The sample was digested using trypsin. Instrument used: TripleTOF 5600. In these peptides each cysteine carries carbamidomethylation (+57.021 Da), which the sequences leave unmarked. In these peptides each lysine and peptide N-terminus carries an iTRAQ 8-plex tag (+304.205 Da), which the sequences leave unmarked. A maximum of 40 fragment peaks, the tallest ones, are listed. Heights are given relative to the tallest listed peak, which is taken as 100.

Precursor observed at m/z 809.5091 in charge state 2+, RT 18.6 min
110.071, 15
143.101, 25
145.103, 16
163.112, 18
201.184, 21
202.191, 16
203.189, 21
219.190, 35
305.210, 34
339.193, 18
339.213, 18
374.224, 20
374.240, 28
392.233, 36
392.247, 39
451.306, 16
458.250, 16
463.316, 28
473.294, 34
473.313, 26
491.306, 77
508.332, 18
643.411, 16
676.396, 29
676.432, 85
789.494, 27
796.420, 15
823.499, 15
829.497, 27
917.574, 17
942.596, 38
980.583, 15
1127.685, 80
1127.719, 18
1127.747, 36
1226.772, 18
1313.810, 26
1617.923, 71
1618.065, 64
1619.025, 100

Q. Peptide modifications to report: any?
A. No, none.

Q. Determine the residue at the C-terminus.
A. It is lysine (K).

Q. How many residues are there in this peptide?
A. Its length is 10 residues.

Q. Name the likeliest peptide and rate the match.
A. SVPIQLPAGK
P(correct): 0.99

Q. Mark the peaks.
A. 392.247: b1, 463.316: a2, 473.294: b2-H2O, 491.306: b2, 508.332: y2, 676.432: y4, 829.497: b5, 917.574: y6, 942.596: b6, 1127.719: y8, 1226.772: y9

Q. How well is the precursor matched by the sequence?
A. The error is -2.4 ppm, given a calculated m/z of 809.5110.